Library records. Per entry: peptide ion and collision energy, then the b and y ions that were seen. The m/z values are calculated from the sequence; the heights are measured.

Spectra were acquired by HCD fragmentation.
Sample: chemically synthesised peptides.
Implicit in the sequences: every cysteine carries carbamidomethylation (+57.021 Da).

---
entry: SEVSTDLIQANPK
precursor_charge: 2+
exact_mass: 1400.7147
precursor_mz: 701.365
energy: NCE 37
mzs: [147.113, 217.082, 244.166, 316.150, 335.698, 358.208, 403.182, 429.246, 504.230, 557.304, 619.257, 670.388, 732.341, 783.472, 898.499, 999.547, 1086.579, 1185.647]
intensities: [5, 100, 28, 10, 1, 18, 5, 17, 1, 20, 1, 17, 1, 9, 11, 9, 17, 4]
label: ["y1", "b2", "y2", "b3", "y6++", "y3", "b4", "y4", "b5", "y5", "b6", "y6", "b7", "y7", "y8", "y9", "y10", "y11"]

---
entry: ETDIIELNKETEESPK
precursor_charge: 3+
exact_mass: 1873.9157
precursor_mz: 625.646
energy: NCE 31
mzs: [147.113, 231.098, 244.166, 331.198, 346.124, 459.209, 460.240, 474.238, 531.259, 587.801, 589.283, 643.827, 652.322, 690.330, 708.864, 765.406, 814.419, 819.373, 822.920, 864.912, 873.444, 947.468, 1061.511, 1174.595, 1303.638, 1416.722]
intensities: [7, 9, 32, 18, 6, 2, 9, 10, 15, 33, 6, 27, 59, 25, 100, 16, 3, 25, 25, 2, 6, 14, 18, 12, 7, 2]
label: ["y1", "b2", "y2", "y3", "b3", "b4", "y4", "y8++", "y9++", "y10++", "y5", "b11++", "y11++", "y6", "y12++", "y13++", "b7", "y7", "y14++", "b15++", "y15++", "y8", "y9", "y10", "y11", "y12"]

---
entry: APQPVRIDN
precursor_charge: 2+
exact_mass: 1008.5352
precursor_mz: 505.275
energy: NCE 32
mzs: [133.061, 169.097, 248.088, 297.156, 357.201, 469.756, 517.273, 616.341, 713.394, 841.453, 877.489, 938.505]
intensities: [4, 9, 1, 4, 2, 9, 3, 3, 100, 17, 1, 2]
label: ["y1", "b2", "y2", "b3", "y6++", "y8++", "y4", "y5", "y6", "y7", "b8", "y8"]

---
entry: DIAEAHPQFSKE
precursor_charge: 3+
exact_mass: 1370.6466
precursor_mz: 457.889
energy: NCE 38
mzs: [148.060, 229.118, 276.155, 300.155, 363.187, 368.187, 436.717, 472.235, 510.256, 536.757, 572.275, 638.314, 735.367, 872.426, 943.463, 1072.506]
intensities: [65, 63, 64, 7, 45, 17, 18, 9, 47, 3, 14, 8, 100, 4, 7, 1]
label: ["y1", "b2", "y2", "b3", "y3", "y6++", "y7++", "y8++", "y4", "y9++", "y10++", "y5", "y6", "y7", "y8", "y9"]

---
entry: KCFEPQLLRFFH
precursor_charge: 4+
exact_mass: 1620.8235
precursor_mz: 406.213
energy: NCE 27
mzs: [156.077, 283.126, 289.133, 303.145, 303.661, 353.203, 360.203, 416.745, 436.201, 450.214, 480.774, 529.301, 565.244, 606.315, 662.297, 719.399, 832.483, 960.541]
intensities: [100, 5, 20, 9, 3, 59, 31, 98, 65, 6, 32, 97, 22, 8, 3, 11, 16, 6]
label: ["y1", "b4++", "b2", "y2", "y4++", "y8+++", "y5++", "y6++", "b3", "y3", "y7++", "y8++", "b4", "y4", "b5", "y5", "y6", "y7"]

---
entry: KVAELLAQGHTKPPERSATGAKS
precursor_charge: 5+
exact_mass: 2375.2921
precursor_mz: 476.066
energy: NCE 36
mzs: [106.050, 214.629, 228.171, 234.145, 299.208, 305.182, 327.713, 362.203, 367.528, 389.214, 427.261, 428.250, 443.909, 489.595, 502.262, 508.602, 524.301, 534.288, 541.334, 550.788, 551.289, 574.968, 612.662, 614.836, 621.320, 650.357, 654.419, 665.360, 693.371, 725.456, 733.889, 762.400, 826.429, 1003.517, 1100.569]
intensities: [17, 1, 6, 22, 8, 2, 1, 3, 7, 2, 5, 50, 2, 9, 14, 18, 14, 12, 100, 51, 42, 78, 13, 9, 2, 6, 20, 11, 3, 3, 5, 11, 2, 3, 10]
label: ["y1", "b4++", "b2", "y2", "b3", "y3", "b6++", "y4", "y11+++", "y8++", "b8++", "b4", "y13+++", "y14+++", "y10++", "y15+++", "b10++", "y6", "b5", "y11++", "y16+++", "y17+++", "y18+++", "y12++", "y7", "y19+++", "b6", "y13++", "y20+++", "b7", "y14++", "y15++", "y16++", "y10", "y11"]

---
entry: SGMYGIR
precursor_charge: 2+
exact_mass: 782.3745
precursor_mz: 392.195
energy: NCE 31
mzs: [145.061, 175.119, 254.648, 276.101, 288.203, 320.168, 345.224, 508.288, 639.328, 696.350]
intensities: [10, 16, 2, 4, 3, 1, 43, 100, 26, 23]
label: ["b2", "y1", "y4++", "b3", "y2", "y5++", "y3", "y4", "y5", "y6"]

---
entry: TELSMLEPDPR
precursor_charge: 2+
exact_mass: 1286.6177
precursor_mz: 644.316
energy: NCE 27
mzs: [175.119, 231.098, 272.172, 344.182, 387.199, 429.213, 431.214, 484.251, 529.271, 562.254, 613.294, 675.338, 726.378, 804.381, 857.419, 944.451, 1016.461, 1057.535]
intensities: [3, 52, 100, 13, 1, 1, 7, 24, 2, 4, 23, 4, 29, 5, 18, 40, 1, 23]
label: ["y1", "b2", "y2", "b3", "y3", "y7++", "b4", "y4", "y9++", "b5", "y5", "b6", "y6", "b7", "y7", "y8", "b9", "y9"]

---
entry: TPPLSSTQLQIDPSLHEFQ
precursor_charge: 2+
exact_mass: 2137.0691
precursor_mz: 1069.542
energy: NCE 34
mzs: [147.076, 199.108, 294.145, 296.160, 409.245, 496.277, 560.246, 583.309, 673.330, 684.356, 760.362, 812.415, 857.415, 922.973, 925.499, 970.492, 972.442, 996.507, 1019.018, 1053.557, 1085.526, 1166.642, 1213.585, 1281.668, 1326.669, 1454.727, 1555.775, 1642.807, 1729.839, 1842.923, 1939.976]
intensities: [7, 51, 2, 40, 20, 8, 53, 10, 11, 6, 3, 18, 100, 2, 14, 2, 22, 2, 15, 9, 10, 6, 8, 9, 10, 4, 6, 7, 10, 2, 18]
label: ["y1", "b2", "y2", "b3", "b4", "b5", "y4", "b6", "y5", "b7", "y6", "b8", "y7", "b17++", "b9", "y17++", "y8", "b18++", "y18++", "b10", "y9", "b11", "y10", "b12", "y11", "y12", "y13", "y14", "y15", "y16", "y17"]

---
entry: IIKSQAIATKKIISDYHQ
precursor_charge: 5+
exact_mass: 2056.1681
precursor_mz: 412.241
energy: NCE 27
mzs: [147.076, 227.175, 284.135, 321.203, 325.132, 435.238, 447.199, 502.264, 562.226, 566.311, 568.309, 591.882, 611.007, 616.835, 641.398, 649.258, 652.354, 708.896, 744.414, 762.342, 875.426]
intensities: [79, 15, 46, 9, 9, 8, 75, 12, 47, 18, 62, 11, 49, 23, 33, 100, 90, 27, 37, 35, 19]
label: ["y1", "b2", "y2", "b6++", "y5++", "y11+++", "y3", "y8++", "y4", "y9++", "y15+++", "b11++", "y16+++", "y10++", "b6", "y5", "y11++", "y12++", "y13++", "y6", "y7"]

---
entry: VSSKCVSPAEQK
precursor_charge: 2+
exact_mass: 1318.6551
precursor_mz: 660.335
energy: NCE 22
mzs: [275.171, 402.235, 523.769, 562.265, 567.285, 572.304, 610.801, 659.336, 661.334, 748.366, 758.404, 918.435, 1045.498, 1173.557]
intensities: [32, 25, 39, 32, 89, 47, 54, 93, 86, 46, 31, 100, 68, 25]
label: ["y2", "b4", "y9++", "b5", "y10++", "y5", "y11++", "y6", "b6", "b7", "y7", "y8", "b10", "b11"]

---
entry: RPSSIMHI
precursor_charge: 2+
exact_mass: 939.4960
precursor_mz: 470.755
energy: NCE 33
mzs: [132.102, 254.161, 269.161, 405.208, 428.225, 541.309, 672.350, 784.402, 809.409]
intensities: [5, 2, 37, 5, 14, 42, 100, 2, 7]
label: ["y1", "b2", "y2", "b7++", "b4", "b5", "b6", "y7", "b7"]

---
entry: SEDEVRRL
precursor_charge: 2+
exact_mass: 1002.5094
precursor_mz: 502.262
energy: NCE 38
mzs: [132.102, 217.082, 272.190, 288.203, 332.109, 336.711, 394.225, 436.715, 458.746, 461.151, 716.321, 787.442]
intensities: [5, 80, 55, 24, 30, 100, 43, 22, 8, 9, 14, 5]
label: ["y1", "b2", "y4++", "y2", "b3", "y5++", "y6++", "b7++", "y7++", "b4", "b6", "y6"]

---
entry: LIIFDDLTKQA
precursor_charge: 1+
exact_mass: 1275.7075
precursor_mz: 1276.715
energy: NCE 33
mzs: [218.114, 227.175, 340.259, 346.208, 447.256, 487.328, 560.340, 602.355, 675.367, 717.382, 790.394, 931.513, 937.463, 1050.547, 1059.609, 1187.667]
intensities: [17, 100, 48, 32, 17, 6, 7, 9, 8, 46, 6, 8, 8, 3, 3, 17]
label: ["y2", "b2", "b3", "y3", "y4", "b4", "y5", "b5", "y6", "b6", "y7", "b8", "y8", "y9", "b9", "b10"]